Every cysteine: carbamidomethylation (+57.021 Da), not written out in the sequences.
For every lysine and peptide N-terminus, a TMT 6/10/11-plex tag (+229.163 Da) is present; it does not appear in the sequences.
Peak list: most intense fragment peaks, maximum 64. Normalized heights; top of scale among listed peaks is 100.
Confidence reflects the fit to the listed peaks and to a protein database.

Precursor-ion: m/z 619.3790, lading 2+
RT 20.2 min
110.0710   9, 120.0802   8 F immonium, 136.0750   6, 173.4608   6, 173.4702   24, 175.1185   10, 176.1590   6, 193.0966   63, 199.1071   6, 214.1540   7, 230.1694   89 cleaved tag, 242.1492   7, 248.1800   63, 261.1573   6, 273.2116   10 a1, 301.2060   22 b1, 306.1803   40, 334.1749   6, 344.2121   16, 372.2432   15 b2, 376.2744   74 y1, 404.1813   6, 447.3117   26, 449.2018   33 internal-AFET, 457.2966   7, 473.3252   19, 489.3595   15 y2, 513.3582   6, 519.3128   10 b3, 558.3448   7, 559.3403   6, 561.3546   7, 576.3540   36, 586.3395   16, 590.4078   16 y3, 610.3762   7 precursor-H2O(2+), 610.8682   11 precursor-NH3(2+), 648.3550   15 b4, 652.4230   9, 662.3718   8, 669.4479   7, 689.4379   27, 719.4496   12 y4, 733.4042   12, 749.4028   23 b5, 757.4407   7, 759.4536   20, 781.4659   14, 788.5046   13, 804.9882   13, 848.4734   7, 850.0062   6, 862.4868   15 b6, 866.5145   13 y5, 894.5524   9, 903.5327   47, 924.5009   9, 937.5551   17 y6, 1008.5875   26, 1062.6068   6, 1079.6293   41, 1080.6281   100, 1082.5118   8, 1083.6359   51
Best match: AAFETIK - very strong, 99%
Modifications: only the fixed ones
Molecular formula: C52[13C]8H98N10[15N]2O15
Error: -4.0 ppm
Intensity explained: 32%
Bond coverage: 6 of 6
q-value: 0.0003
Source protein: Oxidoreductase-like protein (CTHT_0005650, G0RY71)
Residues: 72-78
Organism: Chaetomium thermophilum
Neutral mass: 1236.743 Da
Stretches of unproven order: none

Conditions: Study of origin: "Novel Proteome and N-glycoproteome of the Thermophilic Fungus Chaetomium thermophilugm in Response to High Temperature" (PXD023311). The sample material stems from Thermochaetoides thermophila. Sample conditions: strain: CGMCC 3.17990; material: mycelium; medium: CCM medium; time: 3 days growth; temperature: 30, 50 and 55 °C mixed in one TMT set; fraction: 8. Proteolysis was carried out with trypsin. Fragmentation was carried out by HCD, with Q Exactive Plus as the instrument.